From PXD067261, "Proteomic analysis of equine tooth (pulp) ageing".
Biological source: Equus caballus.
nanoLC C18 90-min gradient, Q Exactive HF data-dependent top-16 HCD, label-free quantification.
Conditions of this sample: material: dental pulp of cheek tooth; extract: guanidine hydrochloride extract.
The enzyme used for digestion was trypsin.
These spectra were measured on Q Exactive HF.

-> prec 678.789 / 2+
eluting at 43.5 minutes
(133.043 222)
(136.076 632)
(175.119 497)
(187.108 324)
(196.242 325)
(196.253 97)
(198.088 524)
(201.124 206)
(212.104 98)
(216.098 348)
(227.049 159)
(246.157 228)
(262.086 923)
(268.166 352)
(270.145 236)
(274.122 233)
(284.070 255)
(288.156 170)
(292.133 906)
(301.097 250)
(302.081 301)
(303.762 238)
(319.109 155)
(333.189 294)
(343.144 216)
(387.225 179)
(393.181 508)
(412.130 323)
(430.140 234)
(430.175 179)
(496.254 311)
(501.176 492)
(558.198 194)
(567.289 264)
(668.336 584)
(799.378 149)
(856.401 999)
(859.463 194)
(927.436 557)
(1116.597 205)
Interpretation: C(+39.99)ASQAGMTAYGTR (fair)
Precursor neutral mass: 1355.563 Da
Interpreted peaks:
- 136.076: immonium Y
- 175.119: y1
- 198.088: internal SQ-H2O
- 216.098: internal SQ
- 284.070: b3-H2O
- 302.081: b3
- 333.189: y3
- 393.181: internal TAYG
- 412.130: b4-H2O
- 430.140: b4
- 496.254: y4
- 501.176: b5
- 558.198: b6
- 567.289: y5
- 668.336: y6
- 799.378: y7
- 856.401: y8
- 927.436: y9